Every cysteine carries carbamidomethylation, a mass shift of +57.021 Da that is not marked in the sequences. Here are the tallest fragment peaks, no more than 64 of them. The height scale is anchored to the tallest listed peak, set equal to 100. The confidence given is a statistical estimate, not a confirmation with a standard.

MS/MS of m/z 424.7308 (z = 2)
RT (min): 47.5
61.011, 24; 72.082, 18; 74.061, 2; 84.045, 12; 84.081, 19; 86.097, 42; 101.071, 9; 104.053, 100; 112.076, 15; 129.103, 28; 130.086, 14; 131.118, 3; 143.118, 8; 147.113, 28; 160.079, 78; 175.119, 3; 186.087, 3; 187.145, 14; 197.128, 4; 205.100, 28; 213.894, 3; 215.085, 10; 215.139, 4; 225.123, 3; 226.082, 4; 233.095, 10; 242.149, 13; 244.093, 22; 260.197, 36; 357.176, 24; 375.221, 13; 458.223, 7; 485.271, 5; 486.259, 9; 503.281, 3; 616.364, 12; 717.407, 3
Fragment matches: immonium T 74.06, immonium Q-17 84.05, immonium K-17 84.08, immonium L/I 86.10, immonium Q 101.07, immonium M 104.05, y_1-18 129.10, y_1-17 130.09, y_1 147.11, int TL-28 187.15, int TL-18 197.13, a_2 205.10, b_2-18 215.09, int TL 215.14, b_2 233.10, int LQ 242.15, int QD 244.09, y_2 260.20, int LQD 357.18, y_3 375.22, int TLQD 458.22, y_4-18 485.27, y_4-17 486.26, y_4 503.28, y_5 616.36, y_6 717.41
Likeliest peptide: MTLQDLK
Estimated probability: 0.99
Formula: C36H65N9O12S
Monoisotopic mass: 847.4473 Da
Mass error: -0.3 ppm
Matched intensity: 75%
Precursor neutral mass: 847.447 Da

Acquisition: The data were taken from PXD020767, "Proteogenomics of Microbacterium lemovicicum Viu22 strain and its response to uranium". Sample origin: Microbacterium sp. LEw-1055. Conditions of this sample: strain: Viu22. The protease here was trypsin. For these measurements the instrument was Q Exactive HF.